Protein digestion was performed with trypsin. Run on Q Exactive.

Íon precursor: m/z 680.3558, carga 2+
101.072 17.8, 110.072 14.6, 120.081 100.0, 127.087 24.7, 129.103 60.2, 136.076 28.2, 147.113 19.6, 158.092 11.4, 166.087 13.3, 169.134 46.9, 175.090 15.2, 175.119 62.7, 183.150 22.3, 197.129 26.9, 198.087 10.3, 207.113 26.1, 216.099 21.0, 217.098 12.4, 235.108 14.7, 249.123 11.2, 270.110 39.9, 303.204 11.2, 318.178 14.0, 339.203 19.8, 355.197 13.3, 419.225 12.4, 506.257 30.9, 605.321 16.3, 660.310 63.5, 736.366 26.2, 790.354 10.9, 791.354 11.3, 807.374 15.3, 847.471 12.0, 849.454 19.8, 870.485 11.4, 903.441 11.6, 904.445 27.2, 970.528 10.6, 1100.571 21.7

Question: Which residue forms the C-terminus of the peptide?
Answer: Lysine, written K.

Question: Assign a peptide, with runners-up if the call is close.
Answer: DGPLQIMVSTNGK
Estimated confidence: probable
Other possibilities: none found

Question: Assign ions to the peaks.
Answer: 147.11: y1; 318.18: y3; 419.23: y4; 506.26: y5; 605.32: y6; 736.37: y7; 849.45: y8; 270.11: b3; 129.10: y1-H2O; 101.07: immonium Q

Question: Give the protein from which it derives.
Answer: precorrin-2 dehydrogenase (NCU07585, Q7SBH1), residues 142 to 154.